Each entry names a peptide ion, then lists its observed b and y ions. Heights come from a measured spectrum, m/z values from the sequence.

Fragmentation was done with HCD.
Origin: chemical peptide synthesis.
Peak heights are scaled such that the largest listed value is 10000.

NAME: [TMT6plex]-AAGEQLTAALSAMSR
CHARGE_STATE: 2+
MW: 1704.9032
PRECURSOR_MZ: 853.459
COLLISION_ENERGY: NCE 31
#Mass,Height,assignment
1531.7987,300,b14
1405.7104,2100,y14
1334.6732,2100,y13
1313.7262,200,b12
1277.6519,800,y12
1242.6891,400,b11
1155.6571,1100,b10
1148.6093,2300,y11
1042.5730,2600,b9
1020.5507,2200,y10
971.5359,1801,b8
907.4666,3501,y9
900.4988,2300,b7
806.4189,2400,y8
799.4511,3899,b6
735.3818,2100,y7
703.3588,1100,y14^2+
686.3671,5298,b5
664.3447,1600,y6
558.3085,6401,b4
551.2606,2200,y5
464.2286,1000,y4
429.2659,2400,b3
393.1915,800,y3
372.2444,6499,b2
301.2073,10000,b1
262.1510,1100,y2
175.1190,6001,y1
//

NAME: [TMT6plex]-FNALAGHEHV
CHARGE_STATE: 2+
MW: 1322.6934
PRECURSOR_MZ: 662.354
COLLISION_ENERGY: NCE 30
#Mass,Height,assignment
1069.5629,4500,b8
947.4694,300,y9
940.5202,2400,b7
803.4613,2800,b6
762.3893,200,y7
746.4398,2100,b5
675.4027,1899,b4
649.3052,600,y6
578.2681,800,y5
562.3187,1100,b3
535.2850,7100,b8^2+
491.2816,500,b2
470.7637,2600,b7^2+
417.2169,100,y8^2+
384.1878,1801,y3
377.2386,600,b1
255.1452,10000,y2
118.0863,300,y1
//

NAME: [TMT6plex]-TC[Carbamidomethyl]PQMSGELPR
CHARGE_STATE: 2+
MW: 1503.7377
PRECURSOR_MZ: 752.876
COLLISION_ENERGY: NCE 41
#Mass,Height,assignment
1233.5806,1100,b9
1174.5343,3799,y10
1120.4965,7100,b8
1014.5037,10000,y9
991.4539,2900,b7
934.4324,1801,b6
917.4509,1400,y8
847.4004,2900,b5
789.3923,2400,y7
716.3599,6699,b4
658.3519,2400,y6
588.3013,300,b3
571.3198,1500,y5
514.2984,400,y4
491.2485,8701,b2
385.2558,4500,y3
331.2179,4800,b1
272.1717,5498,y2
175.1190,3601,y1
//

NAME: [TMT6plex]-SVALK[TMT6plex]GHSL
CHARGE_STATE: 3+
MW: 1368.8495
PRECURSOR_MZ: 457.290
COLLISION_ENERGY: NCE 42
#Mass,Height,assignment
770.4722,100,y5
600.3918,1200,b4
576.3687,200,b7^2+
507.8392,7598,b6^2+
487.3078,5098,b3
479.3285,6699,b5^2+
416.2707,2700,b2
356.1928,200,y3
317.2022,1500,b1
219.1339,800,y2
132.1019,1100,y1
110.0706,10000,Imm-H
//

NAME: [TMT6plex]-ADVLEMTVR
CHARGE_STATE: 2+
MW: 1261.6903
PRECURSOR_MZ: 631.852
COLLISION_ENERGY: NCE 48
#Mass,Height,assignment
989.5175,100,b7
962.4976,300,y8
888.4698,700,b6
847.4706,1801,y7
757.4293,5098,b5
748.4022,400,y6
635.3181,300,y5
628.3867,4600,b4
515.3027,6699,b3
506.2755,2300,y4
416.2343,10000,b2
375.2350,500,y3
301.2073,1400,b1
274.1874,1100,y2
175.1190,7002,y1
//

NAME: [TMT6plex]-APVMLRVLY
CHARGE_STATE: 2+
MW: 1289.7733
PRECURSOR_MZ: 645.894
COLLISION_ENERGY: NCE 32
#Mass,Height,assignment
990.5805,8184,y8
628.3690,2727,b4
555.3569,4546,b8^2+
498.8149,1818,b7^2+
497.3285,909,b3
449.2807,4546,b6^2+
301.2073,10000,b1
//